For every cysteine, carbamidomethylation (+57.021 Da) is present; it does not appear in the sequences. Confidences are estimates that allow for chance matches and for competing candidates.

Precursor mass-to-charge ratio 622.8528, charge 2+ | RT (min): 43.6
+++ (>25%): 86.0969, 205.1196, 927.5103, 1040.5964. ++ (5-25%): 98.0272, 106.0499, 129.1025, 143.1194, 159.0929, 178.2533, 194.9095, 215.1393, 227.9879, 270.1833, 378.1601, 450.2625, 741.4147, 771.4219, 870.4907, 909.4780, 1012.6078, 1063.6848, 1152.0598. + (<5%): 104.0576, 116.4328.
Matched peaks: 86.0969 imm L/I | 106.0499 y1 | 159.0929 imm W | 205.1196 y2 | 215.1393 TL internal | 270.1833 LVG internal | 771.4219 b7 | 870.4907 b8 | 927.5103 b9 | 1012.6078 a10 | 1040.5964 b10
Putative peptide: KNGAWTLVGIVS - 0.90
Modifications: none | Calculated mass: 1243.6925 Da | Mass error: -1.1 ppm | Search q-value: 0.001 | Observed mass: 1243.691 Da | Cleavage: one end was not made by the enzyme | Stretches of unproven order: K1-L7

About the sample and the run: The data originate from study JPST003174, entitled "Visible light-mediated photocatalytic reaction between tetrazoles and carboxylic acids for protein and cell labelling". The protease used was trypsin. For these spectra the fragmentation method was HCD.